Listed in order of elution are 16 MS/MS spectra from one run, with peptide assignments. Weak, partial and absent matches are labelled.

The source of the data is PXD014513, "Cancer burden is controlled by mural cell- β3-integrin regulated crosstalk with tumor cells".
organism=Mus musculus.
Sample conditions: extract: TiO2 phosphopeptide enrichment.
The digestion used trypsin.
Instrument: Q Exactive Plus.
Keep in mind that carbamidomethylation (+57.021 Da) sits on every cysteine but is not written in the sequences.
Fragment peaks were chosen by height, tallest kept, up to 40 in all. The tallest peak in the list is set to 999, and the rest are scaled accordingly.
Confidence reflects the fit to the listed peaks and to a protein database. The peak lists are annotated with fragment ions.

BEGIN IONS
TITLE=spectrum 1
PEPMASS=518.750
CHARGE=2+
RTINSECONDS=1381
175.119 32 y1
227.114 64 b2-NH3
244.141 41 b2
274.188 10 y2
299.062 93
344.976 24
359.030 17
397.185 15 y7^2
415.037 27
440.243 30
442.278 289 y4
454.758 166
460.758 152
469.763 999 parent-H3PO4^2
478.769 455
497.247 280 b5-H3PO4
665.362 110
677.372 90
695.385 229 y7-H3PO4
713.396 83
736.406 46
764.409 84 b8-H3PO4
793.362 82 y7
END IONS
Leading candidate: SRPSS(+79.97)PAVR (90%); or SRPS(+79.97)SPAVR (5%)
The doubt is over which residue is modified.
Backbone bonds with an ion: 4 of 8 | From protein: Zinc finger Ran-binding domain-containing protein 2 (Zranb2, Q9R020) | Taxon: Mus musculus

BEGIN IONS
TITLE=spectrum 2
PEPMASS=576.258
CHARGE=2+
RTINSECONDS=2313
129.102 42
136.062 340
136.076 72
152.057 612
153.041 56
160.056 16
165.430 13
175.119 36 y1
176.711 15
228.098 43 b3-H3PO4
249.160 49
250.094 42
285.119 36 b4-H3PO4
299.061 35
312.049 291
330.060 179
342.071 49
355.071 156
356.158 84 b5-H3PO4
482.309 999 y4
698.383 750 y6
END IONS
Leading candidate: SAS(+79.97)GASEPPLR (70%); or S(+79.97)ASGASEPPLR (30%)
The doubt is over which residue is modified.
From protein: UPF0488 protein C8orf33 homolog (Q3U6N9) | Taxon: Mus musculus

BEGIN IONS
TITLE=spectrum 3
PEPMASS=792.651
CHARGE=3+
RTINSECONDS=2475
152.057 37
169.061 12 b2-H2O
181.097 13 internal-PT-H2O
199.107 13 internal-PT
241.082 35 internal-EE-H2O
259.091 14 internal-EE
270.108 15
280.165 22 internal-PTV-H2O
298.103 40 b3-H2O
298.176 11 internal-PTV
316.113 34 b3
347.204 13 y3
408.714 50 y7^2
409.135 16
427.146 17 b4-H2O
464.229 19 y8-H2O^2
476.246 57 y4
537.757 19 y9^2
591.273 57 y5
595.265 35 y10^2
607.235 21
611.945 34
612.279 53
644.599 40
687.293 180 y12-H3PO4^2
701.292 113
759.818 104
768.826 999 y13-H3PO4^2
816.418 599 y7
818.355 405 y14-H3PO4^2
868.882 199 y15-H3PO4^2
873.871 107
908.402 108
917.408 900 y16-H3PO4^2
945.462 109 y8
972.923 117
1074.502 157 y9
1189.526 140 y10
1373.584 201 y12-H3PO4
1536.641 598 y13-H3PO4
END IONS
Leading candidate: EGEEPTVYS(+79.97)DDEEPKDETAR (99%)
Backbone bonds with an ion: 8 of 19 | From protein: Membrane-associated progesterone receptor component 1 (Pgrmc1, O55022) | Taxon: Mus musculus

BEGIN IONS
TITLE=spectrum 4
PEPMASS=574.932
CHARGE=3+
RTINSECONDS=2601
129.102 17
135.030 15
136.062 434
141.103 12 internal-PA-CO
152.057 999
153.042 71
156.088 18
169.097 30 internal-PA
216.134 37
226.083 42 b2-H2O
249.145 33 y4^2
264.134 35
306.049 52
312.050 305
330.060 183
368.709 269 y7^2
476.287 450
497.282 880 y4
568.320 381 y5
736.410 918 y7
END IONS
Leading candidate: ENPPS(+79.97)PPTSPAAPQPR (40%); or ENPPSPPTS(+79.97)PAAPQPR (15%)
The doubt is over which residue is modified.

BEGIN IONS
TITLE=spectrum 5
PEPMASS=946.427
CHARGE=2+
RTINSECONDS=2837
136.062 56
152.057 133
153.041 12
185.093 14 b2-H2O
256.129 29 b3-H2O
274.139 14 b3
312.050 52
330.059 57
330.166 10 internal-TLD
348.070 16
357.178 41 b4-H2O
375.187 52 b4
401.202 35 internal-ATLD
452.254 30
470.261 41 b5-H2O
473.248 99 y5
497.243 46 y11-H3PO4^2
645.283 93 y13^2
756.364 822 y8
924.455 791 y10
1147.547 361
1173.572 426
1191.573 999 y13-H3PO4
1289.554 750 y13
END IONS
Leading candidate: TTATLDPTS(+79.97)PAPGEGPSGR (90%)
Backbone bonds with an ion: 6 of 18 | From protein: TCF3 fusion partner homolog (Tfpt, Q3U1J1) | Taxon: Mus musculus

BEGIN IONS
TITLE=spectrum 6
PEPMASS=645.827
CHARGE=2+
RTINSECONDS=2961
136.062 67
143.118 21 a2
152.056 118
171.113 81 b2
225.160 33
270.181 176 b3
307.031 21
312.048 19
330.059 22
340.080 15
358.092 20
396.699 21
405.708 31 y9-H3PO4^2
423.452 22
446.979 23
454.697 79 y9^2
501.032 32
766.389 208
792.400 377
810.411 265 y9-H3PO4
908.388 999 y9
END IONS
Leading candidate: AVVLPGGNATS(+79.97)PK (75%); or AVVLPGGNAT(+79.97)SPK (10%)
The doubt is over which residue is modified.
From protein: Zinc finger protein 687 (Znf687, Q9D2D7) | Taxon: Mus musculus

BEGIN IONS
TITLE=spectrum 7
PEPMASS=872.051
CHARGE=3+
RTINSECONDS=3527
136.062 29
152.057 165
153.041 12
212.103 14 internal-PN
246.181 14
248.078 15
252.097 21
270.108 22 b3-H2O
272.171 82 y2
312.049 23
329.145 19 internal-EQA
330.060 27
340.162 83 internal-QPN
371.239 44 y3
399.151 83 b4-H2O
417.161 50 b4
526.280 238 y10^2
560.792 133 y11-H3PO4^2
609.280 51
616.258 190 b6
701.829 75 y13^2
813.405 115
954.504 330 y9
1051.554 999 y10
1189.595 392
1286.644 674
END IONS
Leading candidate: (+42.01)-ASSEQAEQPNQPSS(+79.97)PPGSENVVPR (85%)
Backbone bonds with an ion: 7 of 23 | From protein: Peroxisomal membrane protein PEX14 (Pex14, Q9R0A0) | Taxon: Mus musculus

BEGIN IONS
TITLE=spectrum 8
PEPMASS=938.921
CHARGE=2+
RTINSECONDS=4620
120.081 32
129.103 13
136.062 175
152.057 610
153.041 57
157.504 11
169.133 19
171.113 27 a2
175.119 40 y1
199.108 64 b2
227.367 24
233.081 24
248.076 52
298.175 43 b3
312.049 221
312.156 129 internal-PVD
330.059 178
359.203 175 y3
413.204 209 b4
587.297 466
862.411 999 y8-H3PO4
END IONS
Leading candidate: TPVDYIDLPYSSS(+79.97)PSR (65%); or TPVDYIDLPYS(+79.97)SSPSR (15%); or TPVDYIDLPYSS(+79.97)SPSR (10%)
The doubt is over which residue is modified.
From protein: Sorbin and SH3 domain-containing protein 1 (Sorbs1, Q62417) | Taxon: Mus musculus

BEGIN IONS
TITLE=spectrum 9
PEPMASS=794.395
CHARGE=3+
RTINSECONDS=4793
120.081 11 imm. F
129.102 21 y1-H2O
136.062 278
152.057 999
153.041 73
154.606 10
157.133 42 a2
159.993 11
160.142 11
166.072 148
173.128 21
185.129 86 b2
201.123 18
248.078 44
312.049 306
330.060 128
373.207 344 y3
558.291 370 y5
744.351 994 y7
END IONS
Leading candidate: LAAS(+79.97)LGFSVDKLQNIADANPEK (35%); or LAASLGFS(+79.97)VDKLQNIADANPEK (25%)
The doubt is over which residue is modified.

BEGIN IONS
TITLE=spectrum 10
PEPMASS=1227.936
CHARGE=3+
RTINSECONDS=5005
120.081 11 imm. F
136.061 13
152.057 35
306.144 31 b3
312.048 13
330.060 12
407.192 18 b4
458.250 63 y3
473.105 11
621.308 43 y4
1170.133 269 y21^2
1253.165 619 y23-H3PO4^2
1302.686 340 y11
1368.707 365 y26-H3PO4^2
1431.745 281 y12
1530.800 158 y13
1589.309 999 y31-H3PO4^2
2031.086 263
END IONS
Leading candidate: SAFTPATATGSSPS(+79.97)PVLGQGEKVEGLQAQALYPWR (80%); or SAFTPATATGSS(+79.97)PSPVLGQGEKVEGLQAQALYPWR (5%)
The doubt is over which residue is modified.
From protein: Intersectin-1 (Itsn1, Q9Z0R4) | Taxon: Mus musculus

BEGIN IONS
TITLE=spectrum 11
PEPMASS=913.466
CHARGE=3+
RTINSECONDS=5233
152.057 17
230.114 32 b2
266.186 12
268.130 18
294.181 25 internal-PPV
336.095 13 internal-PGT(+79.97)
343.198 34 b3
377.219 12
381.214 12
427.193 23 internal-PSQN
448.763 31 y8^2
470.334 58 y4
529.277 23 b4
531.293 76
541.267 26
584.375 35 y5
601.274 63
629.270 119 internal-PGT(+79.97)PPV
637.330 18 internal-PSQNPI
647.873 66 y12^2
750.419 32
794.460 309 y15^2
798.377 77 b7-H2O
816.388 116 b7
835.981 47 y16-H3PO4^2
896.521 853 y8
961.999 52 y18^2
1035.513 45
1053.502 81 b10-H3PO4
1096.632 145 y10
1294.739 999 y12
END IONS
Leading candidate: TQLWASEPGT(+79.97)PPVPTSLPSQNPILK (90%)
Backbone bonds with an ion: 10 of 24 | From protein: Serrate RNA effector molecule homolog (Srrt, Q99MR6) | Taxon: Mus musculus

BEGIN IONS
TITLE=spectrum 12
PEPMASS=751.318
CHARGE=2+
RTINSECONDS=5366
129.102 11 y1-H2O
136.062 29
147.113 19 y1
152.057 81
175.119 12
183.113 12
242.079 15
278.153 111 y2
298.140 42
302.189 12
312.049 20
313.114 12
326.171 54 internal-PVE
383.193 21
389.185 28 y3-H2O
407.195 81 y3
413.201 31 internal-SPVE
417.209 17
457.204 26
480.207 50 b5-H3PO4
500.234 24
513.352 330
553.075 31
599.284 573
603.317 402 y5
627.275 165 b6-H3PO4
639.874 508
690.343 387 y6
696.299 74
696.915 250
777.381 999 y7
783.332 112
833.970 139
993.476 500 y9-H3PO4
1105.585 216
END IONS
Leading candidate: (-17.03)-QADLS(+79.97)FSSPVEMK (99%)
Backbone bonds with an ion: 6 of 12 | From protein: Heterogeneous nuclear ribonucleoproteins C1/C2 (Hnrnpc, Q9Z204) | Taxon: Mus musculus

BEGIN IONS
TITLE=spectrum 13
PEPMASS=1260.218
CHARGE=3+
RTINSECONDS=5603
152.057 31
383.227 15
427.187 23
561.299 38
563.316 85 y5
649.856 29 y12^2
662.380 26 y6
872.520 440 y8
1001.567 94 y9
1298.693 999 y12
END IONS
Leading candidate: LIS(+79.97)DFEDTDGEGGAYTDNELEEPAEEPLVSSITR (25%); or LISDFEDTDGEGGAY(+79.97)TDNELEEPAEEPLVSSITR (20%); or LISDFEDT(+79.97)DGEGGAYTDNELEEPAEEPLVSSITR (10%); or LISDFEDTDGEGGAYT(+79.97)DNELEEPAEEPLVSSITR (10%)
The doubt is over which residue is modified.

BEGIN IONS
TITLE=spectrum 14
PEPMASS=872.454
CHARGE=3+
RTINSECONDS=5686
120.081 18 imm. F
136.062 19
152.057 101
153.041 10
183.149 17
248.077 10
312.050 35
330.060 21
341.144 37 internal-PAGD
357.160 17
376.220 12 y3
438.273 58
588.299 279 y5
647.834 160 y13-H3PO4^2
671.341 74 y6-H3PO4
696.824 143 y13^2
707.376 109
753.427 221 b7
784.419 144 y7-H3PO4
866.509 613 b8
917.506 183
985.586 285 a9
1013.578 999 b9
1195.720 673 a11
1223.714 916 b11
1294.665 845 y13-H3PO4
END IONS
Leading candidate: ERPISLGIFPLPAGDGLLT(+79.97)PDTQK (90%)
Backbone bonds with an ion: 6 of 23 | From protein: C-Jun-amino-terminal kinase-interacting protein 4 (Spag9, Q58A65) | Taxon: Mus musculus

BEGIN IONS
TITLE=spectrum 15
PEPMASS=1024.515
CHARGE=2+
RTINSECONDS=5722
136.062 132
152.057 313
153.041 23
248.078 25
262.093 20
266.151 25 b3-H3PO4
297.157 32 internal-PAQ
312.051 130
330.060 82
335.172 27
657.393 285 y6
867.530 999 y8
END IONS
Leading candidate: S(+79.97)PVS(+79.97)PLAAQGIPLPAQLTK (60%)

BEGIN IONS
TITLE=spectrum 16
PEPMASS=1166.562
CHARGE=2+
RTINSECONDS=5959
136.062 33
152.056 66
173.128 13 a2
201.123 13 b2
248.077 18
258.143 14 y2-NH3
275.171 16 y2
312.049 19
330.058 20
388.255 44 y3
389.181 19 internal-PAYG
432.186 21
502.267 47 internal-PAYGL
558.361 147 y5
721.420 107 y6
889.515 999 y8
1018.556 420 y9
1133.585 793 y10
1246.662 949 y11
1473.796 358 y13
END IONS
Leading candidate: SLSQS(+79.97)FENLLDEPAYGLIQK (55%); or SLS(+79.97)QSFENLLDEPAYGLIQK (40%)
The doubt is over which residue is modified.
From protein: TBC1 domain family member 15 (Tbc1d15, Q9CXF4) | Taxon: Mus musculus